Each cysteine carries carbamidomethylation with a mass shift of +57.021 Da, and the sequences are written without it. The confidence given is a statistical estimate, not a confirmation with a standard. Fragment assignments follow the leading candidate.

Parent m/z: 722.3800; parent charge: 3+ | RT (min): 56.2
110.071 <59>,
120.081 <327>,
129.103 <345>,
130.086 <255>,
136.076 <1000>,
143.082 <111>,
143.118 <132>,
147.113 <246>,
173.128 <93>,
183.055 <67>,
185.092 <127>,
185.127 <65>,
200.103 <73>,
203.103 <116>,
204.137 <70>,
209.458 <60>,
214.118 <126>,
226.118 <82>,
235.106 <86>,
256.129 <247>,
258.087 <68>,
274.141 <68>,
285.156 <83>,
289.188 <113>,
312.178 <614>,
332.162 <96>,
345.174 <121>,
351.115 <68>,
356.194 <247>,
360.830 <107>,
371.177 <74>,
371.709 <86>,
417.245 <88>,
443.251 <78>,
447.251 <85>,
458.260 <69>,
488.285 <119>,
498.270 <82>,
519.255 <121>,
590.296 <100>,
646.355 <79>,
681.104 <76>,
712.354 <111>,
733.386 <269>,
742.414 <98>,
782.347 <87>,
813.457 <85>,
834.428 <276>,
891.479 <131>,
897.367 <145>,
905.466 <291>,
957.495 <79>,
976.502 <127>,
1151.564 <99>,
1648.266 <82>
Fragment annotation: 147.113 (y1 +K), 289.188 (y3 +AA), 417.245 (y4 +Q), 488.285 (y5 +A), 646.355 (y7 +SA), 733.386 (y8 +S), 834.428 (y9 +T), 905.466 (y10 +A), 976.502 (y11 +A), 712.354 (y16^2), 203.103 (b2 +TT), 274.141 (b3 +A), 345.174 (b4 +A), 458.260 (b5 +I), 742.414 (b9), 813.457 (b10 +A), 129.103 (y1-H2O), 130.086 (y1-NH3), 185.092 (b2-H2O), 256.129 (b3-H2O), 143.082 (internal-AA), 185.127 (internal-AI), 200.103 (internal-AQ), 214.118 (internal-AAA), 235.106 (internal-AY), 285.156 (internal-AAAA), 136.076 (Y immonium)
Peptide call: TTAAIAAAAAAAYAAATSSAAQAAK
How sure: 0.99
Modifications: none
Calculated monoisotopic mass: 2164.1124 Da
Explained intensity: 58%
Bond coverage: 15 of 24
From protein: Uncharacterized protein C16orf96 (C16orf96, A6NNT2)
Precursor neutral mass: 2164.118 Da

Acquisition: Sample: Homo sapiens. Recorded for this sample: material: ejaculated spermatozoa. Proteolysis was carried out with trypsin. Dissociation method: HCD.